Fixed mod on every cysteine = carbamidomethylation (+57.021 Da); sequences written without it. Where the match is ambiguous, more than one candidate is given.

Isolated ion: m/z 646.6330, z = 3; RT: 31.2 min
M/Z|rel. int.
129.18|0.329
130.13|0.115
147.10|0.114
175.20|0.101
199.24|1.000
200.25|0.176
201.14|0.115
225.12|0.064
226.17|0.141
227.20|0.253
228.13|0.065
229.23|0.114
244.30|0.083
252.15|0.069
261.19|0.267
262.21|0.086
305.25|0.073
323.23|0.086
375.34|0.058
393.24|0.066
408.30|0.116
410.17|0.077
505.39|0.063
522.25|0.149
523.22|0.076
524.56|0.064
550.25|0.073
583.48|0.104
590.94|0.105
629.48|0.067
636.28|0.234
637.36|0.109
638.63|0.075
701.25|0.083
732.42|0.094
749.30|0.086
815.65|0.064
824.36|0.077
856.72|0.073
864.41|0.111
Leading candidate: IIANHSGM(ox)SM(ox)DINNFNK [very high, 98%]
Chemical formula: C80H128N24O28S2 | Calculated mass: 1936.8771 Da | Order not shown by the fragments: A3-M8, S9-M10, I12-N13
Assigned peaks:
129.18 → y1-H2O
147.10 → y1
199.24 → a2
227.20 → b2
261.19 → y2
375.34 → y6^2
408.30 → y3
522.25 → y4
550.25 → y9^2
636.28 → y5 or b6
732.42 → y6-NH3
749.30 → y6
864.41 → y7

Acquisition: Organism: Flavobacterium sp. 316. Peptides were produced with trypsin as the protease. Instrument | Orbitrap Fusion ETD. Fragments were measured at unit resolution, so match them within 0.5 m/z.